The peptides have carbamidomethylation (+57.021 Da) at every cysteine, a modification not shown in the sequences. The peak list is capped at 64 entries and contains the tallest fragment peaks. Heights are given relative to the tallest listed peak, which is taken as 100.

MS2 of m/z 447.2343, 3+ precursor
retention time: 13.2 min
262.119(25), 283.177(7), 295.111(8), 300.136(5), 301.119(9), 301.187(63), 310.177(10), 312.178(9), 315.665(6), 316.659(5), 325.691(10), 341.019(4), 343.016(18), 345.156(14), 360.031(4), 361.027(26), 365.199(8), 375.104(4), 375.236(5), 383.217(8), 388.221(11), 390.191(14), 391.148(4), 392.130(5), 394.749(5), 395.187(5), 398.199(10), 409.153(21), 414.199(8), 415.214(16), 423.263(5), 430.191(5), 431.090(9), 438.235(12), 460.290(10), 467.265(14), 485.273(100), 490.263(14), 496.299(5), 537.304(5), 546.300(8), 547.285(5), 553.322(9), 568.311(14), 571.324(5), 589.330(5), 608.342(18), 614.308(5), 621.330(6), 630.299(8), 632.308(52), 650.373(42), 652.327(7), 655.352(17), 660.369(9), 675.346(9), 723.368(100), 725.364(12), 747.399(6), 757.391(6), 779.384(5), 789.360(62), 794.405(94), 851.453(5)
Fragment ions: y2 +HR (312.178), y3 +A (383.217), y4 +L (496.299), y5 +G (553.322), y6 +P (650.373), y6(2+) (325.691), y8 +SN (851.453), y11(2+) +AGN (547.285), y7-NH3 (747.399)
Shortlist:
1. VFAGNSNPGLAHR (prob. 90%)
Mods: none
Formula: C58H90N20O17
Explained intensity: 10%
Backbone bonds with an ion: 7 of 12
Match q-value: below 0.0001
Taxon: Myxococcus xanthus
Observed mass: 1338.681 Da
Probably co-isolated: NFM[Oxidation]PSPGK, charge 2, m/z 447.21; its peaks: b2 (262.119), y3 (301.187), y4 (388.221), b3 (409.153), y5 (485.273), y6 (632.308)

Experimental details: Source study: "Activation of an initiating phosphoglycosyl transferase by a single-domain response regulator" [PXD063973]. organism=Myxococcus xanthus DK 1622. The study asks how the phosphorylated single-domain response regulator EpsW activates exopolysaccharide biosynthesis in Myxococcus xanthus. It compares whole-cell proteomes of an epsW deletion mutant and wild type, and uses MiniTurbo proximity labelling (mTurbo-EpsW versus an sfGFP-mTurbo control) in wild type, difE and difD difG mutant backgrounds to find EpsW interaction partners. Sample details: strain: DK1622 background; material: cells. Digestion: trypsin. The instrument was Orbitrap Exploris 480, and the fragmentation method was HCD.